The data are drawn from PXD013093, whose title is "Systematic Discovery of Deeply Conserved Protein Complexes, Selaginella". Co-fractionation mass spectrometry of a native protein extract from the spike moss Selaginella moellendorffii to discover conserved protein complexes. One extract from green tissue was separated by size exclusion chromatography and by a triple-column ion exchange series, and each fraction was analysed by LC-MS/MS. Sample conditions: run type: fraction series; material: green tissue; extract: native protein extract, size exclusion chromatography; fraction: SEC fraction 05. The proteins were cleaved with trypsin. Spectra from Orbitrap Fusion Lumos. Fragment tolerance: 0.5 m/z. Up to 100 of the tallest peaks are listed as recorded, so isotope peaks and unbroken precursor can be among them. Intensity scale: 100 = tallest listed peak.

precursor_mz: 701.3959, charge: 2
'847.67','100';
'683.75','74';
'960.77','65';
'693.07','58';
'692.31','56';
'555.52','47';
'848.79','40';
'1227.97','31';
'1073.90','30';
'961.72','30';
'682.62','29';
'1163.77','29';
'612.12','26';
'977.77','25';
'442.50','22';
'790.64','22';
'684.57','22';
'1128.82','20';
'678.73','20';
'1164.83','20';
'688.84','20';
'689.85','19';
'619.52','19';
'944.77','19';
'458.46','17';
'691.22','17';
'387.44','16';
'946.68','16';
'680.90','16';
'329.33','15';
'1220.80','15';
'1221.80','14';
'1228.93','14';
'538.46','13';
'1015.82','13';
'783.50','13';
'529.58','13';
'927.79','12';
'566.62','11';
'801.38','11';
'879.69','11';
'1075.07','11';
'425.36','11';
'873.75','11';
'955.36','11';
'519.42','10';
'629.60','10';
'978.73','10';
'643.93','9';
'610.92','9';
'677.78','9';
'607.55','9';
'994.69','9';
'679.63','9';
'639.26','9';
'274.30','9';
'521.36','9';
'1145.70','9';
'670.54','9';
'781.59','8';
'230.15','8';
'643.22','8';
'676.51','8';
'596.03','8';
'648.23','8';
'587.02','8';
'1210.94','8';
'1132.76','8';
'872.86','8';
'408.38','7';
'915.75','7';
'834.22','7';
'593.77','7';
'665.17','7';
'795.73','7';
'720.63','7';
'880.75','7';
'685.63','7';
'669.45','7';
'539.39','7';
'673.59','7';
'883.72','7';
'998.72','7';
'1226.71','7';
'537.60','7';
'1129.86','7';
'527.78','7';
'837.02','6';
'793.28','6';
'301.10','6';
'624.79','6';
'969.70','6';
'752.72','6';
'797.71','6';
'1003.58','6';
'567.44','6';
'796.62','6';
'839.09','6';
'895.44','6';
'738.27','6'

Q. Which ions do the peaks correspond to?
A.
y2 274.30
y3 387.44
y4 458.46
y5 529.58
y6 676.51
y7 790.64
y8 847.67
y9 960.77
y10 1073.90
y11 2+ 587.02
b2 230.15
b3 329.33
b4 442.50
b5 555.52
b8 873.75
b9 944.77
b10 1015.82
b11 1128.82
b12 1227.97
b4-NH3 425.36
b5-NH3 538.46
b10-NH3 998.72
b12-NH3 1210.94
precursor-H2O 2+ 692.31
y8 isotope 848.79
y9 isotope 961.72
y10 isotope 1075.07
b11 isotope 1129.86
b12 isotope 1228.93

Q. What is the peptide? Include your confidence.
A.
1. DNVLLGNFAALVR (99%)